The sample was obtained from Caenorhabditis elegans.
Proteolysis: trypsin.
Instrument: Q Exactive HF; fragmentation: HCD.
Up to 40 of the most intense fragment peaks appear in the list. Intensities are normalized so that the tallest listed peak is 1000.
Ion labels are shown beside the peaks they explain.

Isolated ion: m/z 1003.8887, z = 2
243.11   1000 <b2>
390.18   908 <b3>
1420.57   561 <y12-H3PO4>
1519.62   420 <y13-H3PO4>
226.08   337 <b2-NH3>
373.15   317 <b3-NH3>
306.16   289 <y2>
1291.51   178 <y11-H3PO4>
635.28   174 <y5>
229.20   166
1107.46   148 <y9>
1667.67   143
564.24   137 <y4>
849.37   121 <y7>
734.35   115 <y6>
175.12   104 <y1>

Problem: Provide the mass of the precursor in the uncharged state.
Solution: 2005.763 Da. Working: subtract the proton mass 1.00728 from the m/z, then multiply by 2.

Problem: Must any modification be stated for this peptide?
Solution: Yes, this peptide has phosphorylation on S6.

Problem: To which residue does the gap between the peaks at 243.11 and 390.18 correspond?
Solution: The gap is 147.07, which matches phenylalanine (F), residue mass 147.07.

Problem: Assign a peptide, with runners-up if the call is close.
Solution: NQFVES(ph)DEEDVAEEMR
Conf.: very strong, 99%
Other possibilities: -

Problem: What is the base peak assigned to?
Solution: m/z 243.11 is assigned as b2, that is, the first 2 residues (NQ), charge 1+.

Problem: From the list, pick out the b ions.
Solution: b2 and b3.

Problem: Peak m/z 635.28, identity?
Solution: It is y5 at m/z 635.28: the last 5 residues (AEEMR), charge 1+.